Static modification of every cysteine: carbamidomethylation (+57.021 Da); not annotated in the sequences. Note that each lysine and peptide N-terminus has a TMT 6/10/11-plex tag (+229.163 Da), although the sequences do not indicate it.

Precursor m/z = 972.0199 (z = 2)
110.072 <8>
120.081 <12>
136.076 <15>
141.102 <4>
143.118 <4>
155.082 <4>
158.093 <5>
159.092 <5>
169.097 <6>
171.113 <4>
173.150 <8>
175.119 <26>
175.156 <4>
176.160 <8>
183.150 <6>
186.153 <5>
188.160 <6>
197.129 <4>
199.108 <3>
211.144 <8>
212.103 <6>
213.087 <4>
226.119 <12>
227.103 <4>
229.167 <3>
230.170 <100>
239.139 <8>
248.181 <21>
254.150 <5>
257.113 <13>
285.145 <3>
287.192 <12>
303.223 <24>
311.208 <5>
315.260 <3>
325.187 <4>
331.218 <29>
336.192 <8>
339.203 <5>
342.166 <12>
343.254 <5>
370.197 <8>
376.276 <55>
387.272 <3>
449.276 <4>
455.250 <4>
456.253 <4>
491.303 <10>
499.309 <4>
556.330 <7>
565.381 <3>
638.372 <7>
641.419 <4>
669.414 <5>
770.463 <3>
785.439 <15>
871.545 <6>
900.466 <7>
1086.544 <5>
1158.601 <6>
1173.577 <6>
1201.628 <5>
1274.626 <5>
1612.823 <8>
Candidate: TPAGLTSWDFFDK
Est. probability: 99%
Mods: only the fixed ones
Precursor error: +0.5 ppm
Matched intensity: 54%
Bonds covered: 11 of 12
Source protein: LL-diaminopimelate aminotransferase (dapL, Q31PY6)
Measured neutral mass: 1942.025 Da
Assigned peaks: 376.28 (y1+); 491.30 (y2+); 638.37 (y3+); 785.44 (y4+); 900.47 (y5+); 1086.54 (y6+); 1173.58 (y7+); 1274.63 (y8+); 1612.82 (y12+); 331.22 (b1+); 499.31 (b3+); 556.33 (b4+); 669.41 (b5+); 770.46 (b6+); 1158.60 (b9+); 303.22 (a1+); 641.42 (a5+); 226.12 (internal-PAG); 339.20 (internal-PAGL); 120.08 (imm(F)); 159.09 (imm(W)); 230.17 (tag ion)

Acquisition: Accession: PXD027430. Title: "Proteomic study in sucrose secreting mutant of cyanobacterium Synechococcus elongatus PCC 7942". organism=Synechococcus elongatus PCC 7942 = FACHB-805. Enzyme: trypsin. Which instrument? Q Exactive HF.